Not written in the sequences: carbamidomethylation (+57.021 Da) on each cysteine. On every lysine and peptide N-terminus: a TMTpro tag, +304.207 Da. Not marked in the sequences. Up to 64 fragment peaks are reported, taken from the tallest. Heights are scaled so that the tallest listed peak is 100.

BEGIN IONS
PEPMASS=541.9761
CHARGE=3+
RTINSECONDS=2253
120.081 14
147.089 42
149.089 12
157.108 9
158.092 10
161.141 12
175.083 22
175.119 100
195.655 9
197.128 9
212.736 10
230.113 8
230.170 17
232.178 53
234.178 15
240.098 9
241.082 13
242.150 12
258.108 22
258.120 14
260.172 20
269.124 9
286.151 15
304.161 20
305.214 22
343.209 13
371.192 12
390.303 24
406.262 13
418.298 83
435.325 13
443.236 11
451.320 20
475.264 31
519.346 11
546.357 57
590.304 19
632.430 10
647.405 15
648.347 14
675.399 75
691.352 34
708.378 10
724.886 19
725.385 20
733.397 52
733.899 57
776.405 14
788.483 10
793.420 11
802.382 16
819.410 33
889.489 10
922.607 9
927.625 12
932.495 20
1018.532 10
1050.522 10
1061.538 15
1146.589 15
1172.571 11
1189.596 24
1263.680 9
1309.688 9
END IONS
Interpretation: IQEIQTFRER, 99%
Molecular formula: C65[13C]7H119N19[15N]2O21; Monoisotopic mass: 1622.9065 Da; Precursor mass error: -0.0 ppm; Share of listed intensity explained: 53%; Bonds covered: 7 of 9; Protein: Adenylyl cyclase-associated protein 2 (Cap2, P52481); Organism: Rattus norvegicus; Order not fixed by the main ion series: T6-R8
Labelled peaks: {"120.081": "Imm-F", "157.108": "y1-H2O", "158.092": "y1-NH3", "175.119": "y1", "230.113": "int(QT)", "240.098": "int(QE-H2O)", "242.150": "int(IQ)", "258.108": "int(QE)", "286.151": "y2-H2O", "304.161": "y2", "305.214": "cleaved tag", "371.192": "int(QEI)", "390.303": "a1", "418.298": "b1", "443.236": "y3-NH3", "475.264": "y7 2+", "546.357": "b2", "590.304": "y4-NH3", "647.405": "a3", "675.399": "b3", "691.352": "y5-NH3", "708.378": "y5", "788.483": "b4", "819.410": "y6-NH3", "932.495": "y7-NH3", "1061.538": "y8-NH3", "1189.596": "y9-NH3"}

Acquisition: The sample derives from Rattus norvegicus. Proteolysis: trypsin. Instrument and fragmentation method: Orbitrap Fusion, HCD.